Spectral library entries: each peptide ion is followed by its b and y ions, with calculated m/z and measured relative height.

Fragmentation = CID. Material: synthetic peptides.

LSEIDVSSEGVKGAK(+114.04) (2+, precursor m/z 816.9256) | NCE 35
261.156	170	y1
330.166	100	b3
332.193	40	y2
389.214	180	y3
443.250	60	b4
445.241	70	y8++
488.757	10	y9++
517.309	390	y4
538.291	20	y10++
558.277	120	b5
595.804	30	y11++
616.378	100	y5
651.333	20	b13++
652.346	90	y12++
657.345	150	b6
673.399	480	y6
686.851	10	b14++
716.868	160	y13++
744.377	70	b7
760.384	280	y14++
802.442	160	y7
889.474	400	y8
960.452	60	b9
976.506	999	y9
1017.474	60	b10
1075.574	320	y10
1116.542	130	b11
1190.601	390	y11
1244.637	60	b12
1301.658	40	b13
1303.685	80	y12
1372.695	380	b14

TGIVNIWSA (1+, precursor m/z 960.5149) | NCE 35
363.166	30	y3
371.229	30	b4
485.272	90	b5
590.293	130	y5
598.356	909	b6
689.362	100	y6
784.435	999	b7
802.446	30	y7
871.467	659	b8

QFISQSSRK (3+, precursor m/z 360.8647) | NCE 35
239.143	51	y4++
303.214	77	y2
346.688	999	y6++
390.246	51	y3
403.230	410	y7++
467.741	51	b8++
476.250	26	b4
477.278	154	y4

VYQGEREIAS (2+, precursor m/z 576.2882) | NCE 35
177.087	60	y2
263.139	80	b2
381.193	40	y7++
391.198	100	b3
419.214	20	y4
431.706	40	b7++
445.222	200	y8++
448.219	20	b4
488.248	330	b8++
523.767	999	b9++
526.754	40	y9++
704.357	20	y6
733.363	40	b6
761.379	200	y7
862.405	80	b7
889.437	170	y8
975.489	440	b8
1046.526	20	b9

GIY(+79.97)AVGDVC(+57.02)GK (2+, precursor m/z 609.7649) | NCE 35
204.134	20	y2
364.165	120	y3
414.142	320	b3
463.233	140	y4
485.180	320	b4
524.712	100	y9++
578.260	130	y5
581.254	20	y10++
584.248	519	b5
635.282	999	y6
641.269	80	b6
734.350	280	y7
756.296	80	b7
805.387	290	y8
855.365	80	b8
1015.395	60	b9
1048.417	240	y9
1072.417	20	b10

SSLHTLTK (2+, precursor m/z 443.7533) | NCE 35
147.113	190	y1
175.071	180	b2
213.111	60	b4++
231.650	20	y4++
248.160	150	y2
263.635	210	b5++
288.155	50	b3
300.179	160	y5++
320.177	20	b6++
356.721	599	y6++
361.245	150	y3
370.701	70	b7++
400.237	519	y7++
425.214	999	b4
462.292	480	y4
526.262	100	b5
599.351	859	y5
639.346	150	b6
712.435	440	y6
740.394	310	b7
799.467	30	y7

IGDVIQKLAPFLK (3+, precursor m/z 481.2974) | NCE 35
171.113	32	b2
252.663	21	y4++
286.140	21	b3
385.208	21	b4
408.771	32	y7++
434.269	32	b8++
469.787	74	b9++
472.800	53	y8++
498.292	11	b5
504.318	158	y4
529.342	84	y9++
575.355	53	y5
578.876	74	y10++
626.351	11	b6
636.390	536	y11++
664.900	999	y12++
688.439	42	y6
754.446	21	b7

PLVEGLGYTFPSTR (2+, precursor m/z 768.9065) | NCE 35
310.213	80	b3
363.199	20	y3
439.255	150	b4
460.251	549	y4
464.730	10	y8++
496.277	50	b5
549.783	30	y10++
607.320	330	y5
609.361	290	b6
614.304	20	y11++
663.838	80	y12++
666.382	120	b7
708.367	420	y6
829.445	150	b8
871.431	310	y7
928.452	999	y8
930.493	150	b9
1041.536	170	y9
1077.562	200	b10
1098.558	480	y10
1174.614	20	b11
1227.600	310	y11
1326.669	210	y12
1362.694	30	b13

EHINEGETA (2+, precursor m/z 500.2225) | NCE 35
191.103	280	y2
267.109	20	b2
377.167	40	y4
380.193	60	b3
405.175	40	b7++
435.701	10	y8++
455.699	999	b8++
494.236	30	b4
620.252	40	y6
623.278	80	b5
680.300	20	b6
809.342	509	b7
910.390	30	b8

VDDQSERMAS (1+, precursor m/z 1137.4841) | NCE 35
464.229	70	y4
680.303	10	y6
808.362	539	y7
830.364	80	b7
923.389	999	y8
961.404	40	b8
1032.442	110	b9

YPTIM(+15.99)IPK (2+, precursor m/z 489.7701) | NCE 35
147.113	10	y1
244.166	70	y2
261.123	190	b2
309.188	10	y5++
357.250	30	y3
359.712	80	y6++
362.171	40	b3
408.238	999	y7++
475.255	30	b4
504.285	130	y4
617.369	100	y5
622.291	20	b5
718.417	569	y6
735.375	80	b6
815.470	140	y7
832.427	20	b7